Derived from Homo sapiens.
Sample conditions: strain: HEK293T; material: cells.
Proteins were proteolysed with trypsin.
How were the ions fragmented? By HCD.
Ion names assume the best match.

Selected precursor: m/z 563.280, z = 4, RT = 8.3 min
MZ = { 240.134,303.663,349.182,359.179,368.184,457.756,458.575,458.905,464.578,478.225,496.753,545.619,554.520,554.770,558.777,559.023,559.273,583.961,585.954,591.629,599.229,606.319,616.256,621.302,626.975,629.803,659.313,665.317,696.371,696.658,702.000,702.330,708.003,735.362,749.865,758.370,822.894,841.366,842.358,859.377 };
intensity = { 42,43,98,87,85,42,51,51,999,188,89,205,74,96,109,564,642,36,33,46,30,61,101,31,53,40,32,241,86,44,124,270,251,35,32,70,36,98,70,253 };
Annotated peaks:
349.18  y3+ +SSR
478.23  y4+ +E
606.32  y5+ +K
303.66  y5++
735.36  y6+ +E
368.18  y6++
496.75  y8++ +KE
696.37  y11++ +KRD
464.58  y11+++
545.62  y13+++ +KD
583.96  y14+++ +D
626.98  y15+++ +E
665.32  y16+++ +D
708.00  y17+++ +Q
616.26  b5+
859.38  b7+ +KD
629.80  b10++ +KRD
758.37  b12++ +KE
822.89  b13++ +E
591.63  b14+++ +K
359.18  y6-H2O++
240.13  b2-NH3+
599.23  b5-NH3+
841.37  b7-H2O+
842.36  b7-NH3+
749.87  b12-NH3++
558.78  precursor-H2O++++
559.02  precursor-NH3++++
559.27  precursor-NH3++++ iso1
Rank 1: KQDEDKDKRDKEEKESSR, probability 99%
Monoisotopic mass: 2249.0884 Da | Share of listed intensity explained: 85% | Backbone bonds with an ion: 11 of 17 | Observed mass: 2249.091 Da | Order not shown by the fragments: K6-D7, K8-D10, K11-E12, S16-R18